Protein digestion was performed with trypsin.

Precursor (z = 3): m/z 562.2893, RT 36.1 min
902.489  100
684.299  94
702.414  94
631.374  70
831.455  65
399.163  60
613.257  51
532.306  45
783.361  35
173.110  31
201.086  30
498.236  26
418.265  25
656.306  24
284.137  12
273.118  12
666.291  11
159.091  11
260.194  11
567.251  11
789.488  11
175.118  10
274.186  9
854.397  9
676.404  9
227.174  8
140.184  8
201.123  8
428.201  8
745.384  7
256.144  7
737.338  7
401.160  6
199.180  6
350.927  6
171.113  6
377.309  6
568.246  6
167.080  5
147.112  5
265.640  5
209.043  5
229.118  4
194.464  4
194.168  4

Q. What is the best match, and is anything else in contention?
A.
1. PWDVDAVAEAVNSALK (0.99)

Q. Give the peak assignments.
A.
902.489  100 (y9)
684.299  94 (b6)
702.414  94 (y7)
631.374  70 (y6)
831.455  65 (y8)
399.163  60 (b3)
613.257  51 (b5)
532.306  45 (y5)
783.361  35 (b7)
173.110  31 (?)
201.086  30 (int(AE))
498.236  26 (b4)
418.265  25 (y4)
656.306  24 (?)
284.137  12 (b2)
273.118  12 (int(NSA))
666.291  11 (b6-H2O)
159.091  11 (imm(W))
260.194  11 (y2)
567.251  11 (?)
789.488  11 (?)
175.118  10 (?)
274.186  9 (?)
854.397  9 (b8)
676.404  9 (?)
227.174  8 (?)
140.184  8 (?)
201.123  8 (y4-NH3++)
428.201  8 (?)
745.384  7 (?)
256.144  7 (a2)
737.338  7 (?)
401.160  6 (?)
199.180  6 (?)
350.927  6 (?)
171.113  6 (int(AV))
377.309  6 (?)
568.246  6 (?)
167.080  5 (?)
147.112  5 (y1)
265.640  5 (?)
209.043  5 (?)
229.118  4 (?)
194.464  4 (?)
194.168  4 (?)

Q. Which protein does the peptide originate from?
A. Probable alpha,alpha-trehalose-phosphate synthase [UDP-forming] 8 (TPS8, Q0WUI9), residues 491 to 506 (shared; other genes: 3).